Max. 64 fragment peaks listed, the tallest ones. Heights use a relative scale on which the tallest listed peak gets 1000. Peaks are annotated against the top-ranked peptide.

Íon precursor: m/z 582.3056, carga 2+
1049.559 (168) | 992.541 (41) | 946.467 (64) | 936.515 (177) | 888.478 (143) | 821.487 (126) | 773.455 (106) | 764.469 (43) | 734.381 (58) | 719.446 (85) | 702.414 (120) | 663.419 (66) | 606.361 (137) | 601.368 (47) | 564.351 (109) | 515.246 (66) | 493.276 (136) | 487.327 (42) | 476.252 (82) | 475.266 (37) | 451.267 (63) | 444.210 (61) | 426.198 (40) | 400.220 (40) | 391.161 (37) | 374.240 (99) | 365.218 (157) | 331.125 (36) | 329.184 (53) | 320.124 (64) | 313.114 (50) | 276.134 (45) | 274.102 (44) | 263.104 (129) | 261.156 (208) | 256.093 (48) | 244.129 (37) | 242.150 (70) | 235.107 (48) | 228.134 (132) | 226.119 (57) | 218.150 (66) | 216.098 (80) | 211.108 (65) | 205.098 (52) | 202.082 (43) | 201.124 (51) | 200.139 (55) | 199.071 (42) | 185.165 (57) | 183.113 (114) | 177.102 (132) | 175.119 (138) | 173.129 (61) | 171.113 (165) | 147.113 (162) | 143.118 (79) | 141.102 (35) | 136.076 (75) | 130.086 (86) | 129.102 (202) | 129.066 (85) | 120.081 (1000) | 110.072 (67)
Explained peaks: 120.08 F immonium; 129.07 b2; 129.10 y1-H2O; 130.09 y1-NH3; 147.11 y1; 244.13 y2-NH3; 261.16 y2; 276.13 b3; 320.12 internal GFD; 329.18 internal TNL; 374.24 y3; 391.16 b4; 400.22 internal ATNL; 487.33 y4; 601.37 y5; 702.41 y6; 773.46 y7; 888.48 y8
Possible sequences: {"AGFDATNLLNK": "99%"}
Molecular formula: C51H82N14O17
Precursor error: -1.4 ppm
Cleavages seen: 9 of 10
Measured neutral mass: 1162.597 Da
Specificity: one end was not made by the enzyme

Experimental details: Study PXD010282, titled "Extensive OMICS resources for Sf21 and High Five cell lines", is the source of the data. The study's record names Spodoptera frugiperda and Trichoplusia ni. Recorded for this sample: strain: Sf21; material: cells; extract: tryptic peptides, high pH reversed-phase prefractionated; method: MaxQuant Andromeda peak list, HCD FTMS. Enzyme: trypsin. The peak lists were processed by MaxQuant, which moves fragments of known charge to their 1+ m/z.